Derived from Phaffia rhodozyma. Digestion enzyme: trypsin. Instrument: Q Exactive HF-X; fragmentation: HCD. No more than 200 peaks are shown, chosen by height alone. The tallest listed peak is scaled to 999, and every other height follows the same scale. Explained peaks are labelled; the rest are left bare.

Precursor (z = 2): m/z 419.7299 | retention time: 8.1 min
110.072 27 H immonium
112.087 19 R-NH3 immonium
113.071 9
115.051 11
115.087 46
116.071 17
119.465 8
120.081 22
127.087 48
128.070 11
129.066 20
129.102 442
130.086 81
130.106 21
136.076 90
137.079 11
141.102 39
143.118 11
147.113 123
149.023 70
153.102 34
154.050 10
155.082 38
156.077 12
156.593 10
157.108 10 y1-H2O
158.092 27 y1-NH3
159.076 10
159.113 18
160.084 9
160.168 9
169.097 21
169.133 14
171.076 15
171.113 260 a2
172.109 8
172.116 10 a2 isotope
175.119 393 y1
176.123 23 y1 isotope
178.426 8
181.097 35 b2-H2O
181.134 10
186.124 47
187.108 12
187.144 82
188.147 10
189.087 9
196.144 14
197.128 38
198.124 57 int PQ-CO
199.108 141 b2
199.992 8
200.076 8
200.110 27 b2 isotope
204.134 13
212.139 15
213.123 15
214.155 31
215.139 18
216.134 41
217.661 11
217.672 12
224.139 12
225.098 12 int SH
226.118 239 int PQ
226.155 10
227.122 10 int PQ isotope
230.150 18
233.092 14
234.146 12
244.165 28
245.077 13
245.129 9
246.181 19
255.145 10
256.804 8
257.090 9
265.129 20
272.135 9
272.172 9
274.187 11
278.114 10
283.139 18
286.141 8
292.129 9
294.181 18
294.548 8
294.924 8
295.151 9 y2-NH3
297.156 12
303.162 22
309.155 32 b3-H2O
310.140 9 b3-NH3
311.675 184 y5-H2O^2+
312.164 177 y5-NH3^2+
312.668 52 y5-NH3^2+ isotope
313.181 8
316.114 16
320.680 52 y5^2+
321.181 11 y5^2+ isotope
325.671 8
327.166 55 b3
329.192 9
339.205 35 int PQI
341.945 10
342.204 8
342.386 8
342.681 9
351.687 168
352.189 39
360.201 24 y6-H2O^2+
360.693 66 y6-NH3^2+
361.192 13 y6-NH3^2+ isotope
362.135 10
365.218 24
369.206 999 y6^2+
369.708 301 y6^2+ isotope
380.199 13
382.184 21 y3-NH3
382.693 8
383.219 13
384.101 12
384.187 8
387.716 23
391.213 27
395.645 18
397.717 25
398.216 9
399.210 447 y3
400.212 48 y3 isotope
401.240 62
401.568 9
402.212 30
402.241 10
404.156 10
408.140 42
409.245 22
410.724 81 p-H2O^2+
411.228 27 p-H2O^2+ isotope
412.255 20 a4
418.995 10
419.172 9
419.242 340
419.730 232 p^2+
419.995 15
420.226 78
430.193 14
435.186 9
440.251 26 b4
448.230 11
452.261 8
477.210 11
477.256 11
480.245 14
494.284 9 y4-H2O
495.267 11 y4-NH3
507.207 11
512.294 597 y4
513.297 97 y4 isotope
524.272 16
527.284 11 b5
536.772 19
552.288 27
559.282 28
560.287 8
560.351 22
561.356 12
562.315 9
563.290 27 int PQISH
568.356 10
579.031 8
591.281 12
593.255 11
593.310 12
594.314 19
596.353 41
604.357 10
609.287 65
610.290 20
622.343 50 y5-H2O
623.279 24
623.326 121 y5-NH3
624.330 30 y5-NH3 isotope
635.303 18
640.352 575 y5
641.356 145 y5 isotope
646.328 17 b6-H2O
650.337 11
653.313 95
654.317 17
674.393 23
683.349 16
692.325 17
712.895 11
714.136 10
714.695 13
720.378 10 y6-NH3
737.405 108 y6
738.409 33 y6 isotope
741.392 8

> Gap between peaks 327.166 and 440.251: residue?
The peaks are 113.085 apart, matching leucine or isoleucine (L/I) with residue mass 113.084.

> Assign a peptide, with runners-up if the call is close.
TPQISHR - 0.99
Probably mixed in: GKEDYVK (2+, m/z 419.72): y1 147.113, b2 186.124, y2 246.181, y3 409.245, b4 430.193, y4 524.272, b5 593.255, y5 653.313, b6 692.325